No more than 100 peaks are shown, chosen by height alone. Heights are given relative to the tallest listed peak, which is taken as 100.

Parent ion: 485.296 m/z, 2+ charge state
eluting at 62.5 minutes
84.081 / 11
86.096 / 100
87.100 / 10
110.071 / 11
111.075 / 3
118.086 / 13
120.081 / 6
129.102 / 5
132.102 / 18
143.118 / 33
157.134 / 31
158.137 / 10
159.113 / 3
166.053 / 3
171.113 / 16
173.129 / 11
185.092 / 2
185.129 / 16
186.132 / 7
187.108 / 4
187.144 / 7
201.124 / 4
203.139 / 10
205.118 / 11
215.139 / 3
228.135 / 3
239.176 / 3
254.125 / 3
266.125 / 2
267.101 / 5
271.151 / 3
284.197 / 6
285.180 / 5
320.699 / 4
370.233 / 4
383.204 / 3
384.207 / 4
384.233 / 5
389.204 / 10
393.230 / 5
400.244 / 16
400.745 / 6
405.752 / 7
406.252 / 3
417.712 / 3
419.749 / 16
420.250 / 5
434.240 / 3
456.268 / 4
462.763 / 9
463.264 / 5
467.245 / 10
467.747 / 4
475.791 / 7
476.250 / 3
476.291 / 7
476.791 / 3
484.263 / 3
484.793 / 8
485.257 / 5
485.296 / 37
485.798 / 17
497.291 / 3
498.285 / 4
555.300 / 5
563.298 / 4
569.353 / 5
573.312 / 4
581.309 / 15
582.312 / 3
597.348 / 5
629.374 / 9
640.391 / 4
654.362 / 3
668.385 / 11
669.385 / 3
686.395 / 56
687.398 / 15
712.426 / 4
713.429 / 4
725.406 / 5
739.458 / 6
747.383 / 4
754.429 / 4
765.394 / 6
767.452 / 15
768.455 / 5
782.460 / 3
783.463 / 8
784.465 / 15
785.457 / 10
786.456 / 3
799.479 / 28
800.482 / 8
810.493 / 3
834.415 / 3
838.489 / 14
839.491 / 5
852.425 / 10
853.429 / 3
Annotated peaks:
ion	m/z
immonium L/I	86.096
y7+	686.395
prec++	485.296
a2+	143.118
y8+	799.479
y1+	132.102
prec++ 13C	485.798
y2-H2O+	185.129
y8++	400.244
b9++	419.749
b2+	171.113
y7+ 13C	687.398
b8+	767.452
b9+	838.489
b7+	668.385
y2+	203.139
immonium L/I 13C	87.100
y6+	629.374
y8+ 13C	800.482
b3+	284.197
a8+	739.458
y8++ 13C	400.745
b9+ 13C	839.491
b8++	384.233
b9++ 13C	420.250
b8+ 13C	768.455
a7+	640.391
y8-NH3+	782.460
a9+	810.493
b7+ 13C	669.385
RN internal	271.151
LGG internal	228.135
Call: GLLGGRNVAL
ID confidence: 99%
Mods: none | Chemical formula: C42H76N14O12 | Monoisotopic mass: 968.5767 Da | Share of listed intensity explained: 55% | Cleavages seen: 6 of 9 | Protein's organism: Homo sapiens
Further peaks fit a co-eluting peptide: KAFSFPSSV (2+, m/z 485.26): y1+ 118.086, y2+ 205.118, y4+ 389.204, b4+ 434.240, b5+ 581.309, b7+ 765.394, b8+ 852.425

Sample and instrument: Organism of origin: Homo sapiens. The spectra come from peptides that were not subjected to protease digestion. Tandem mass spectra were obtained on Orbitrap Fusion by means of HCD fragmentation.